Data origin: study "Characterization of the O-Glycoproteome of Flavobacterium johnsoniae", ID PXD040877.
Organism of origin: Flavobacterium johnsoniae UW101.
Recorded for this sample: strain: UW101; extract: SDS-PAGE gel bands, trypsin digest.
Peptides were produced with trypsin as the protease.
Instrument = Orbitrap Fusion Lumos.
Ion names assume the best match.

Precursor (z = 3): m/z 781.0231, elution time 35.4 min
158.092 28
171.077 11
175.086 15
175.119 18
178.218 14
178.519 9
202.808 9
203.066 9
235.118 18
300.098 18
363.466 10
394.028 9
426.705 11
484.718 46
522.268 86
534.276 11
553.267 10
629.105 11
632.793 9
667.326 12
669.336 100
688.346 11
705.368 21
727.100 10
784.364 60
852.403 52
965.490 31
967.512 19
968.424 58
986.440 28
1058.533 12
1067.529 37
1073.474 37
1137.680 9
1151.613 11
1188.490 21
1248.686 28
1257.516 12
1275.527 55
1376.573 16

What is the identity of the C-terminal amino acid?
Residue: arginine (R).

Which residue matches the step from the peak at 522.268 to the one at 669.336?
The residue mass of phenylalanine (F) is 147.068, which matches the gap of 147.068.

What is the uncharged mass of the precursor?
From (m/z − 1.00728) × 3 we get 2340.047 Da.

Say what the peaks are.
158.09 (a2) | 175.12 (y1) | 203.07 (internal SD) | 235.12 (internal PH) | 426.71 (b8++) | 484.72 (y7-H2O++) | 522.27 (y4) | 667.33 (internal PHTLAM[Oxidation]) | 669.34 (y5) | 688.35 (b7-NH3) | 705.37 (b7) | 784.36 (y6) | 852.40 (b8) | 965.49 (b9) | 968.42 (y7-H2O) | 986.44 (y7) | 1073.47 (y8) | 1188.49 (y9) | 1257.52 (y10-H2O) | 1275.53 (y10) | 1376.57 (y11)

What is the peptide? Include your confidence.
NAPHTLAM[Oxidation]LTSDSW[Oxidation]DFPYSR, probability 0.90

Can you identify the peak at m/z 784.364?
The ion y6 accounts for m/z 784.364: the last 6 residues (DFPYSR), charge 1+.